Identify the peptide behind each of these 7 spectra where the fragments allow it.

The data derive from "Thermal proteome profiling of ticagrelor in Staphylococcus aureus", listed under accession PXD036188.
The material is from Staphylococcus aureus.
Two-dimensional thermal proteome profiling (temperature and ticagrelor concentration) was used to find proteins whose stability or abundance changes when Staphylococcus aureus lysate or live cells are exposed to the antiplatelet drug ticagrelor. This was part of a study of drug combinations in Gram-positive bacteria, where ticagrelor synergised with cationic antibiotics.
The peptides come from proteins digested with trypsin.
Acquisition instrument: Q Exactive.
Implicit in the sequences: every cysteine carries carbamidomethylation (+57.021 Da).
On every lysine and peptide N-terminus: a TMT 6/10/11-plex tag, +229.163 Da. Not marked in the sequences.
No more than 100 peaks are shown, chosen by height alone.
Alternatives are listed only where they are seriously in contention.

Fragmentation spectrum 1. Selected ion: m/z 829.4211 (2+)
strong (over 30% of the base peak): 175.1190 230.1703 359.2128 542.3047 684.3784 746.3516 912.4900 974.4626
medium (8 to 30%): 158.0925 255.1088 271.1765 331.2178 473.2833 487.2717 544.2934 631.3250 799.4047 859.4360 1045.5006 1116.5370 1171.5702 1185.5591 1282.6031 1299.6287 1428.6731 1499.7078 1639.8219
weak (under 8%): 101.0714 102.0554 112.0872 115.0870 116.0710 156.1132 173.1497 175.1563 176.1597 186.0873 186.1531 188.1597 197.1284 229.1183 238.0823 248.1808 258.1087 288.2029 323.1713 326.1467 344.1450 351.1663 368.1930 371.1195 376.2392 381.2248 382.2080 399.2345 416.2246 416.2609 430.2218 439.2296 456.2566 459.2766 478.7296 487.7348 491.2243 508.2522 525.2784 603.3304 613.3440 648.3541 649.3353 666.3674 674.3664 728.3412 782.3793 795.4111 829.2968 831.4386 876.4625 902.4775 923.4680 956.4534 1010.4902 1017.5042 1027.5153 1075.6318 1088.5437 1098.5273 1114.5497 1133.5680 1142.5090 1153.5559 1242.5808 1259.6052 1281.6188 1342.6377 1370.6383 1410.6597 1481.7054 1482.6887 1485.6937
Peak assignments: 175.1190 -> y1 | 487.2717 -> y4 | 544.2934 -> y5 | 631.3250 -> y6 | 359.2128 -> b1 | 1027.5153 -> b6 | 1114.5497 -> b7 | 1171.5702 -> b8 | 1299.6287 -> b9 | 158.0925 -> y1-NH3 | 1153.5559 -> b8-H2O | 1281.6188 -> b9-H2O | 1282.6031 -> b9-NH3 | 331.2178 -> a1 | 101.0714 -> immonium Q | 102.0554 -> immonium E | 112.0872 -> immonium R-NH3 | 230.1703 -> whole tag
ID: ELTHMWSGQSPR 0.25

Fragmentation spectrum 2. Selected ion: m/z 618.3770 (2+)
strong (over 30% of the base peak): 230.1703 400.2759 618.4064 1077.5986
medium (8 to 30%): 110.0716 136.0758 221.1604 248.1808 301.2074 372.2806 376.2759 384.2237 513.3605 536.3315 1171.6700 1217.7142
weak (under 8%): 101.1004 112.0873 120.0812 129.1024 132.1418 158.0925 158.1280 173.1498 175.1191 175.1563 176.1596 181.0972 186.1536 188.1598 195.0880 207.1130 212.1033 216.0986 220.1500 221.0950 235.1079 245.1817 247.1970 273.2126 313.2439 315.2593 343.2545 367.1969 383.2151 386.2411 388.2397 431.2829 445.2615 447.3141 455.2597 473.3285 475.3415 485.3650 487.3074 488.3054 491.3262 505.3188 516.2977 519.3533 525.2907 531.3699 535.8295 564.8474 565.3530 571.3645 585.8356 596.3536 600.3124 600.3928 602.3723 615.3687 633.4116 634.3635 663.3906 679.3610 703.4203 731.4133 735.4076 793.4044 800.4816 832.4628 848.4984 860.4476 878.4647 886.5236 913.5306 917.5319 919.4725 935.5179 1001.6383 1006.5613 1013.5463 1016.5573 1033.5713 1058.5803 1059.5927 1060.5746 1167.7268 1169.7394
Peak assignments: no assignments
ID: unassigned

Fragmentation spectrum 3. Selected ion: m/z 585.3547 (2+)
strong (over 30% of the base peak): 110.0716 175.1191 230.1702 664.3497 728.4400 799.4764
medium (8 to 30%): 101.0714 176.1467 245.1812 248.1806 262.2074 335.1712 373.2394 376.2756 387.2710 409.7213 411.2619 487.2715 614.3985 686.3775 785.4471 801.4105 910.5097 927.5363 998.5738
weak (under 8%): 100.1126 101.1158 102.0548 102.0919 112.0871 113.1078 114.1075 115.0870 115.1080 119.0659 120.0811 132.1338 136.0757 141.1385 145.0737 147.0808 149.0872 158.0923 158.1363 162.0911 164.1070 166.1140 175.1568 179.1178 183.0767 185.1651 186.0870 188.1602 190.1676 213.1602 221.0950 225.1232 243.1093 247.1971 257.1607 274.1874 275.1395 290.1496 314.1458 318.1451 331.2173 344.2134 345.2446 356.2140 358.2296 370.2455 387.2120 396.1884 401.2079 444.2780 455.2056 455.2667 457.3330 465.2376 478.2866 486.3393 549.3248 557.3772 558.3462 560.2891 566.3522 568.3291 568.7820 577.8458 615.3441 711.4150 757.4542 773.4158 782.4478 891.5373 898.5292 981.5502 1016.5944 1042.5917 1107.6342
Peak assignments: no assignments
ID: unidentified

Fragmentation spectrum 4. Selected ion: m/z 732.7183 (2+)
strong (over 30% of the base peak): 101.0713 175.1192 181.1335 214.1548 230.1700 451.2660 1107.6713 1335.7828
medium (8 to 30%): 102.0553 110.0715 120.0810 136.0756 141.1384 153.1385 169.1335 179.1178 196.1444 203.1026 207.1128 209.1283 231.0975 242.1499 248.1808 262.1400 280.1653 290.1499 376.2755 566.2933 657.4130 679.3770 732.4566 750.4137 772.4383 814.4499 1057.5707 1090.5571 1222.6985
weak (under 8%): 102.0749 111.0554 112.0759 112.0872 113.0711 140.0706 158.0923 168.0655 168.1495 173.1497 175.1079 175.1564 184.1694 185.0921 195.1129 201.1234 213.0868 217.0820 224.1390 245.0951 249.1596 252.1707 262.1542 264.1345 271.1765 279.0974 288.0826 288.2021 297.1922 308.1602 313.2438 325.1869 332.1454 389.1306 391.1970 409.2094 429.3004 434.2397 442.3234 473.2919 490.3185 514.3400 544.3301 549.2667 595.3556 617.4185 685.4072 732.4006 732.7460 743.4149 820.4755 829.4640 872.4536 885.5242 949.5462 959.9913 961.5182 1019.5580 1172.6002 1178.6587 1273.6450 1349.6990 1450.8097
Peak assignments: no assignments
ID: unidentified

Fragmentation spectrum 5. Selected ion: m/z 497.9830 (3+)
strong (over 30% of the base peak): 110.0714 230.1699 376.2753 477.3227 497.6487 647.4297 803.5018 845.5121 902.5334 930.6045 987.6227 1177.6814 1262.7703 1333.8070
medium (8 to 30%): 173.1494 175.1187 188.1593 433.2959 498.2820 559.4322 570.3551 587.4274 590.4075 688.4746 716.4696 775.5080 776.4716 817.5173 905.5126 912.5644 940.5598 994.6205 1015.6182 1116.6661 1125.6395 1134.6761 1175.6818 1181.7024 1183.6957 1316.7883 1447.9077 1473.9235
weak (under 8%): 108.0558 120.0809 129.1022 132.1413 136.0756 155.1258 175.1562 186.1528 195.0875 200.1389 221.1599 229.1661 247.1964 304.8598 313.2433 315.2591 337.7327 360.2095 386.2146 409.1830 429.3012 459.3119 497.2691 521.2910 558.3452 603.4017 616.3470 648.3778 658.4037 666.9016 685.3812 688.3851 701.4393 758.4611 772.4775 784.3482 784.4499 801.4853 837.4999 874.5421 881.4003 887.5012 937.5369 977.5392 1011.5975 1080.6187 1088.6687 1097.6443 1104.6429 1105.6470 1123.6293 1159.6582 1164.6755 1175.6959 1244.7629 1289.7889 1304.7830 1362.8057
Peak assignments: 376.2753 -> y1 | 477.3227 -> y2 | 590.4075 -> y3 | 776.4716 -> y5 | 905.5126 -> y6 | 587.4274 -> b1 | 716.4696 -> b2 | 902.5334 -> b4 | 1015.6182 -> b5 | 1116.6661 -> b6 | 459.3119 -> y2-H2O | 701.4393 -> y4-H2O | 758.4611 -> y5-H2O | 887.5012 -> y6-H2O | 559.4322 -> a1 | 688.4746 -> a2 | 874.5421 -> a4 | 987.6227 -> a5 | 1088.6687 -> a6 | 230.1699 -> whole tag
ID: KEGELTK 0.40; else EKGELTK 0.30
The order of two neighbouring residues is in doubt.

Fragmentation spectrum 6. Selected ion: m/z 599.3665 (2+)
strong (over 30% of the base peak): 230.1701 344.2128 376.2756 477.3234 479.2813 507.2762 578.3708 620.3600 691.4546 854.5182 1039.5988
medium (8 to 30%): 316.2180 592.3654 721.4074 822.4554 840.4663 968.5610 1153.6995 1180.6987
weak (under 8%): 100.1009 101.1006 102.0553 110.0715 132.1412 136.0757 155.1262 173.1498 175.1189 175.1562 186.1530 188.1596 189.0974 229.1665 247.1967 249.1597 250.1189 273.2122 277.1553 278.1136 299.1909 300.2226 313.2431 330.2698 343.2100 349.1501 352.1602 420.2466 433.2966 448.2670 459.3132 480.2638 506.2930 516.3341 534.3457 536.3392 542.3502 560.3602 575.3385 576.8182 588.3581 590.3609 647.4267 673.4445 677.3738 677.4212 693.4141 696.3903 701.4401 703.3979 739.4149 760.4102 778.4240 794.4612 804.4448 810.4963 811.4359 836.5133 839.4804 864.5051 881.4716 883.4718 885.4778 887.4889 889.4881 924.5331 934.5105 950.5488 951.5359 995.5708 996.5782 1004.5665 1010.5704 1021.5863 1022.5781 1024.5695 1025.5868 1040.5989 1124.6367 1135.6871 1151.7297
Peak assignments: no assignments
ID: no peptide assigned

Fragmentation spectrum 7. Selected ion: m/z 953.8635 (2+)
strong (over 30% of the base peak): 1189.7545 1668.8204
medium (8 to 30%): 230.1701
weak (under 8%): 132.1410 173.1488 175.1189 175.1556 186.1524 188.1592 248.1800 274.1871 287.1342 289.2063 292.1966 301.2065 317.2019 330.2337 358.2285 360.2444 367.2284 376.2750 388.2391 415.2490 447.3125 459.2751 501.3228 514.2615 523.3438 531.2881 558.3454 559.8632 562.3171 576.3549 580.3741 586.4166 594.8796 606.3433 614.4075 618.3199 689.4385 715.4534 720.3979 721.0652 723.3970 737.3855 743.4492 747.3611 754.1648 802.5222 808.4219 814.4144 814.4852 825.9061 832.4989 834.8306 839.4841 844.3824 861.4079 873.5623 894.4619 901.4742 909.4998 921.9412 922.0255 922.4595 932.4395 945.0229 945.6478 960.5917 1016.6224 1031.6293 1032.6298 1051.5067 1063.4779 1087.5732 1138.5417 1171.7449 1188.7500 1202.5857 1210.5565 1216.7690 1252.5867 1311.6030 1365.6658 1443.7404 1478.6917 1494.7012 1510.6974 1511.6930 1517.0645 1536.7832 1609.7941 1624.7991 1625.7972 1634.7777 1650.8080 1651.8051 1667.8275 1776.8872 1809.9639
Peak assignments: no assignments
ID: unknown